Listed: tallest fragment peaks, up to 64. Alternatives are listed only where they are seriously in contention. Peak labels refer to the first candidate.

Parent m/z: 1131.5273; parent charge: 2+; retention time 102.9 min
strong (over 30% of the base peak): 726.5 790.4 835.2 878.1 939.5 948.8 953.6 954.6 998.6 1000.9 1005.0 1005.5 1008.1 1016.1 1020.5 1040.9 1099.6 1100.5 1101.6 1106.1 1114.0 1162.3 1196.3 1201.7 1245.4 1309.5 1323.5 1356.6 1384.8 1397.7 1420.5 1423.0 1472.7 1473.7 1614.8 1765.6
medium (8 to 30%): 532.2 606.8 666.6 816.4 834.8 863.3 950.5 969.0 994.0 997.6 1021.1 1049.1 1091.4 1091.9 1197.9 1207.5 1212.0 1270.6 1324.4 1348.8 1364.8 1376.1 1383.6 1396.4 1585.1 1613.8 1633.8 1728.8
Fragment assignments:
790.4 → y7
953.6 → y8 +Y
1100.5 → y9 +F
1270.6 → y11 +GL
1384.8 → y12 +N
1614.8 → y14 +DD
1162.3 → b11
1309.5 → b12 +F
1472.7 → b13 +Y
954.6 → y8 13C
1473.7 → b13 13C
Peptide candidates:
- NVSSM[Oxidation]LDDNGLFYM[Oxidation]QVAGLR, 90%
PTMs: oxidation on M5 and oxidation on M14
Chemical formula: C96H152N26O33S2
Monoisotopic mass: 2261.0457 Da
Mass error: -2.5 ppm
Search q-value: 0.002
Residues the ladder does not order: N1-L6, G10-L11, M14-R20

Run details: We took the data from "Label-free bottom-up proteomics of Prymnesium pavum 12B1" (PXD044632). Source organism: Prymnesium parvum. Sample conditions: strain: 12B1; material: lyophilized cell pellet; extract: tryptic peptides (urea/SDS lysate). The enzyme used for digestion was trypsin. Peptides were fragmented with CID and the spectra were recorded on Orbitrap Fusion. The fragment scans are low resolution (about ±0.5 m/z).